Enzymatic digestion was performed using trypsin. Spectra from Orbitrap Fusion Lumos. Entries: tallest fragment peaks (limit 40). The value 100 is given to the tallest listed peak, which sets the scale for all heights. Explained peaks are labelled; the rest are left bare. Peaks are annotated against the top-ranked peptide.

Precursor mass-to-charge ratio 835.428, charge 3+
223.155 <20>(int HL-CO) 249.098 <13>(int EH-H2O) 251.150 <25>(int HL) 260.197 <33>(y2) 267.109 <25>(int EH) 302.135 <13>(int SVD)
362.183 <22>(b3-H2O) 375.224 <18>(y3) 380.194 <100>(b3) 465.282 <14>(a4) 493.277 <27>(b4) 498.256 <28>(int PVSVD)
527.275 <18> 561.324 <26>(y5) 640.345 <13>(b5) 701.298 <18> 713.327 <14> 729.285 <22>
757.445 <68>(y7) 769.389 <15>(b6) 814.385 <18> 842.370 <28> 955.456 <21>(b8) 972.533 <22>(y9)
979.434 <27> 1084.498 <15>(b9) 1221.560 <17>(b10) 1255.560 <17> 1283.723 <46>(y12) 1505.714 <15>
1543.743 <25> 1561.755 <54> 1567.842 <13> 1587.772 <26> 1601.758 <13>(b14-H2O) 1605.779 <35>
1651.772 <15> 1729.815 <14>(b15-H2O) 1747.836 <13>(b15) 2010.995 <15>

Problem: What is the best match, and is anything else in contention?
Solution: LEHLFEADEHPTLSQPVSVDLK (0.99)

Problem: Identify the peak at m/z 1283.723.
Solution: The peak at m/z 1283.723 is y12: the last 12 residues (PTLSQPVSVDLK), charge 1+.

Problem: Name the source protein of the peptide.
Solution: Glycoside hydrolase family 38 central domain-containing protein (g.41821, A0A1B6ERN5, Cuerna arida), residues 682 to 703.